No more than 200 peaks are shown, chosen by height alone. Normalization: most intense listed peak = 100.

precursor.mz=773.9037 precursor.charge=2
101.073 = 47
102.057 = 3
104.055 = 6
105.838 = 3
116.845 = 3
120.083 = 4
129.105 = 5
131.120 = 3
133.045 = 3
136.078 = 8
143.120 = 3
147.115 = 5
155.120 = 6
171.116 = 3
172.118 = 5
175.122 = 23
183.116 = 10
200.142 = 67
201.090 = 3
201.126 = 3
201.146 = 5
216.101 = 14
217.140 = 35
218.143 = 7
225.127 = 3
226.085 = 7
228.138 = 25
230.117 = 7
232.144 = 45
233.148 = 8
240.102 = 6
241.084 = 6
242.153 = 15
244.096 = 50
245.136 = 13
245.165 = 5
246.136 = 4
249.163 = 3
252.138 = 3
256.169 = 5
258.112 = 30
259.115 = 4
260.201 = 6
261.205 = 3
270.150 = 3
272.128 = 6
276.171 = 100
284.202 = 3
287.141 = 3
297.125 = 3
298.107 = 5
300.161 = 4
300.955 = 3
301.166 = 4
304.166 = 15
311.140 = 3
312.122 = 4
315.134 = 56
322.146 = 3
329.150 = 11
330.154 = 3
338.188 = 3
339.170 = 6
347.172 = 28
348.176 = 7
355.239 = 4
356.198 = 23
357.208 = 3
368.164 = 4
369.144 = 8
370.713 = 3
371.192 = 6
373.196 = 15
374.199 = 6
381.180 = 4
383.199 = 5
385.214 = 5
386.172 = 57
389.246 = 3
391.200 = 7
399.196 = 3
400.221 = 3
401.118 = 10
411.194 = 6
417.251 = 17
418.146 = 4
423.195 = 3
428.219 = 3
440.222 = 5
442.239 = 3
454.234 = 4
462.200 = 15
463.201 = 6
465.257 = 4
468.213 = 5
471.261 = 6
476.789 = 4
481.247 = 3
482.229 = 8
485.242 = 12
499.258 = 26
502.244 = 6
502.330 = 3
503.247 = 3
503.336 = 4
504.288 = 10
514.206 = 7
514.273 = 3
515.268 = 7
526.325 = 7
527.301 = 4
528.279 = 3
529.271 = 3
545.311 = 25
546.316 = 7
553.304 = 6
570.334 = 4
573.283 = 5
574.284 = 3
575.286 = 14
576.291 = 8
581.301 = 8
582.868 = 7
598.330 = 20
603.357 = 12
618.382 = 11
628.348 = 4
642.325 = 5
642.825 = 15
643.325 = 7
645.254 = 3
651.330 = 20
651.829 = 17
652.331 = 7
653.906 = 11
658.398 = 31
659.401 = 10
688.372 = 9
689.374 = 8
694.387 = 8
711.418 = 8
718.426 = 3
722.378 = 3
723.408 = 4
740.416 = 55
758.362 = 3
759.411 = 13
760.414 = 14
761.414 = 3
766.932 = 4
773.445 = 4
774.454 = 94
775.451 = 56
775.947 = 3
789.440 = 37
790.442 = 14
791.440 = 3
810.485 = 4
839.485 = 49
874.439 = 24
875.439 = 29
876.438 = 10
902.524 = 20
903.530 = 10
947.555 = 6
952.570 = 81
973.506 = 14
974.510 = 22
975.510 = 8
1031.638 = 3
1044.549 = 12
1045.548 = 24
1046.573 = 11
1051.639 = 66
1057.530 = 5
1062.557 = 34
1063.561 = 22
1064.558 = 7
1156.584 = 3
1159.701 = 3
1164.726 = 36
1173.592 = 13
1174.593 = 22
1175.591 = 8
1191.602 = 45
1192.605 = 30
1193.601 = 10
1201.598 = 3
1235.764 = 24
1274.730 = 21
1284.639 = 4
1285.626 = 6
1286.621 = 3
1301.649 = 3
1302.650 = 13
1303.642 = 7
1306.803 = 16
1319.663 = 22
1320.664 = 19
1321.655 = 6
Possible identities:
- NLQEC(cam)LMLQIER (99%)
Modified residues: carbamidomethylation on C5
Error: +18.4 ppm
Share of listed intensity explained: 29%
Measured neutral mass: 1545.793 Da
What each peak is: 101.07 [Imm-Q], 102.06 [Imm-E], 104.06 [Imm-M], 133.05 [Imm-C(cam)], 175.12 [y1], 200.14 [a2], 201.15 [a2 isotope], 228.14 [b2], 287.14 [y2-NH3], 304.17 [y2], 338.19 [b3-H2O], 339.17 [b3-NH3], 355.24 [int(LQI)], 356.20 [b3], 373.20 [int(MLQ)], 374.20 [int(MLQ) isotope], 400.22 [y3-NH3], 417.25 [y3], 418.15 [int(QEC(cam))], 468.21 [b4-NH3], 485.24 [b4], 527.30 [y4-H2O], 528.28 [y4-NH3], 545.31 [y4], 546.32 [y4 isotope], 651.33 [y10-H2O^2+], 651.83 [y10-H2O^2+ isotope], 652.33 [y10-H2O^2+ 2nd isotope], 658.40 [y5], 659.40 [y5 isotope], 758.36 [b6], 789.44 [y6], 790.44 [y6 isotope], 791.44 [y6 2nd isotope], 902.52 [y7], 903.53 [y7 isotope], 1044.55 [y8-H2O], 1062.56 [y8], 1063.56 [y8 isotope], 1064.56 [y8 2nd isotope], 1173.59 [y9-H2O], 1191.60 [y9], 1192.61 [y9 isotope], 1193.60 [y9 2nd isotope], 1301.65 [y10-H2O], 1319.66 [y10], 1320.66 [y10 isotope]

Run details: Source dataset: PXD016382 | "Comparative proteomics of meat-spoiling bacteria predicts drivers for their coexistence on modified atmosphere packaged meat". Sample details: material: bacterial cells; medium: meat simulation medium; time: exponential growth phase. The digestion used trypsin. How were the spectra acquired? On Q Exactive HF-X, using HCD.